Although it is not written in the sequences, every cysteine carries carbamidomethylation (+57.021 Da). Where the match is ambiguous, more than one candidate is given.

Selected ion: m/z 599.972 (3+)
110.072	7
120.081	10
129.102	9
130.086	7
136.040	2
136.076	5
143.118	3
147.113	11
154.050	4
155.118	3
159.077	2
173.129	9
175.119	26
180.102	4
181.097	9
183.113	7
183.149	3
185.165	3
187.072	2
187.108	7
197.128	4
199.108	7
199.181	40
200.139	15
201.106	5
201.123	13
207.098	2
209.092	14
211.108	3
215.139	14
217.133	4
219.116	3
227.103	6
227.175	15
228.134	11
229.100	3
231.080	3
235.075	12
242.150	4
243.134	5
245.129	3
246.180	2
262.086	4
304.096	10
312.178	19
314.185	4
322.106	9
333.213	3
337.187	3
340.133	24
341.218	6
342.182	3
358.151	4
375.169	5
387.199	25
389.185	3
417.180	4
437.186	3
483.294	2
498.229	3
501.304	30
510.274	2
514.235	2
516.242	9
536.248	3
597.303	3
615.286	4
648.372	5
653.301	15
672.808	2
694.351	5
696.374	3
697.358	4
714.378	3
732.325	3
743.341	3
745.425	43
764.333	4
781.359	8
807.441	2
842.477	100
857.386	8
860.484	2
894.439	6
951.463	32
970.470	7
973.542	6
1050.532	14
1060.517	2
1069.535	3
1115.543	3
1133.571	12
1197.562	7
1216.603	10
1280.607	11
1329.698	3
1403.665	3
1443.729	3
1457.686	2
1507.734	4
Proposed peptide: LLNLM(+15.99)M(+15.99)VGLQHEPDR
Estimated confidence: 50%
Alternatives: LINLM(+15.99)M(+15.99)VGLQHEPDR - 50%
The I/L forms fit the peaks equally well.
Neutral mass: 1796.894 Da
Peak identities for the leading candidate:
175.119: y1
387.199: y3
516.242: y4
653.301: y5
781.359: y6
894.439: y7
951.463: y8
1050.532: y9
1197.562: y10
672.808: y11++
1457.686: y12
227.175: b2
341.218: b3
498.229: y4-H2O
764.333: y6-NH3
1133.571: y10-CH4SO
1280.607: y11-CH4SO
1507.734: y13-CH4SO
697.358: b12-H2O++
199.181: a2
375.169: int(NLM(+15.99))
110.072: imm(H)

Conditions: The study's record names Spodoptera frugiperda and Trichoplusia ni. Sample conditions: strain: Sf21; material: cells; extract: tryptic peptides, high pH reversed-phase prefractionated; method: MaxQuant Andromeda peak list, HCD FTMS. The proteins were cleaved with trypsin. Processing: isotope clusters collapsed and converted to charge 1; other peaks left as measured.